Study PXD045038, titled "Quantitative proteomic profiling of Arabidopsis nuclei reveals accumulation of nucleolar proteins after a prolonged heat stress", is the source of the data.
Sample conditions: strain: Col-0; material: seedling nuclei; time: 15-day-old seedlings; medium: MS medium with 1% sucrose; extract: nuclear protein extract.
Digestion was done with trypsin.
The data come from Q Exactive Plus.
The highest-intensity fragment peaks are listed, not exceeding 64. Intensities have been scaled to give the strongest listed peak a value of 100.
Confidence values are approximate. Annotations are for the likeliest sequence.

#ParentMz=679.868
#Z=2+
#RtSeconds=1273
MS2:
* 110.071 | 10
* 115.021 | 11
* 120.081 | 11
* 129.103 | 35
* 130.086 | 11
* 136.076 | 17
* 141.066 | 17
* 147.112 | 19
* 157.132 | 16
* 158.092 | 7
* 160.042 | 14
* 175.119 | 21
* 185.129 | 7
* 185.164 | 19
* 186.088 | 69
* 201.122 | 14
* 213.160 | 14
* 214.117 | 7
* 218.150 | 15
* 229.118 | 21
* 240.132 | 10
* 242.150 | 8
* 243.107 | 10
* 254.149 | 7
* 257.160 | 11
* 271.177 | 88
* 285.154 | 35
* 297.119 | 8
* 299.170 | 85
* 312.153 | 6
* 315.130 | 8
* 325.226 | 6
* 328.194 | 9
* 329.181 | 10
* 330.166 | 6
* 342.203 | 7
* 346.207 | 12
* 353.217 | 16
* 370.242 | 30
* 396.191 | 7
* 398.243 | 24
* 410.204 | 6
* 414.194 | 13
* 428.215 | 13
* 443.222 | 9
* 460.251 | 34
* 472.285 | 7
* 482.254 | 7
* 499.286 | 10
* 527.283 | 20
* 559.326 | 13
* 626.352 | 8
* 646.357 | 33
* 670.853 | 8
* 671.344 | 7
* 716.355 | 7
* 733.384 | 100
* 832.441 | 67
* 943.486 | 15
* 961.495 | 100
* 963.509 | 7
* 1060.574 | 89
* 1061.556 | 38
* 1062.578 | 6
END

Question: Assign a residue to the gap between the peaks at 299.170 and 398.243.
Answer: Subtraction gives 99.073, which matches the residue mass of valine (V) (99.068).

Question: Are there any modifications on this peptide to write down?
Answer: Nope.

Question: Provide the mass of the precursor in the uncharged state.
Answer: 1357.721 Da. Working: subtract the proton mass 1.00728 from the m/z, then multiply by 2.

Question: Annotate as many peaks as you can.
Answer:
147.112: y1 +K
218.150: y2 +A
346.207: y3 +Q
460.251: y4 +N
559.326: y5 +V
646.357: y6 +S
733.384: y7 +S
832.441: y8 +V
961.495: y9 +E
1060.574: y10 +V
186.088: b3 +GGA
299.170: b4 +I
398.243: b5 +V
527.283: b6 +E
626.352: b7 +V
129.103: y1-18
130.086: y1-17
201.122: y2-17
329.181: y3-17
443.222: y4-17
716.355: y7-17
943.486: y9-18
158.092: a3
271.177: a4
370.242: a5
499.286: a6
670.853: precursor-18(2+)
671.344: precursor-17(2+)
157.132: int(AI-28)
185.129: int(AI)
185.164: int(IV-28)
213.160: int(IV)
214.117: int(VN)
229.118: int(VE)
242.150: int(GAI)
243.107: int(NQ)
342.203: int(IVE)

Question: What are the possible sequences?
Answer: GGAIVEVSSVNQAK (prob. 99%)